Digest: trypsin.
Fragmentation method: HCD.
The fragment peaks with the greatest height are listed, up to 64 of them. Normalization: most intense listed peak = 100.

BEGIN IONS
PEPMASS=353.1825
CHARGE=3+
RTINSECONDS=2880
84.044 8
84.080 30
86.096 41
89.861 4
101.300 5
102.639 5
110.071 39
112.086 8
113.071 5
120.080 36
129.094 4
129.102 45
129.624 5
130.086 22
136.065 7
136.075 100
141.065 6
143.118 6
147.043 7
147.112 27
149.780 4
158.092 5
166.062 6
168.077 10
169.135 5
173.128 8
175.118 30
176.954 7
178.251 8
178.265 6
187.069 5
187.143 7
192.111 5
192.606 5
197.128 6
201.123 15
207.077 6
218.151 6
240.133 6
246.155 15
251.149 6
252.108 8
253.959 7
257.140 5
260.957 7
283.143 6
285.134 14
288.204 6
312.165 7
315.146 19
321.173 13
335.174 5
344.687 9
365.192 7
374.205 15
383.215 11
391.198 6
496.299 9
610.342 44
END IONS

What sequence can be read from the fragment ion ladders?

The precursor is at m/z 353.1825, its charge is 3+, and its neutral mass is 1056.526 Da.

y ions read from the C-terminal end; the starting point is water plus a proton (19.018):
y1 175.118: +156.100 = R
y2 246.155: +71.037 = A
y3 383.215: +137.060 = H
y4 496.299: +113.084 = L/I
y5 610.342: +114.043 = N
Between the last y ion and the whole peptide (MH+): 447.19 = a gap, left open

These steps get as far as <gap 447.19>NLHAR, leaving the gaps open. L = Leu or Ile.

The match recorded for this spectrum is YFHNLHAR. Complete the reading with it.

447.19 = YFH (calculated 447.191)
The peptide's calculated mass is 1056.525 Da.

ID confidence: 99%
Fragment assignments:
| m/z | ion |
|---|---|
| 136.075 | imm(Y) |
| 610.342 | y5 |
| 86.096 | imm(L/I) |
| 110.071 | imm(H) |
| 120.080 | imm(F) |
| 175.118 | y1 |
| 374.205 | y6^2 |
| 246.155 | y2 |
| 285.134 | int FH |
| 383.215 | y3 |
| 496.299 | y4 |
| 112.086 | imm(R-17) |
| 252.108 | int HN |
| 365.192 | int HNL |
| 283.143 | a2 |
| 251.149 | int LH |
| 158.092 | y1-17 |
| 192.111 | y3^2 |
| 257.140 | int FH-28 |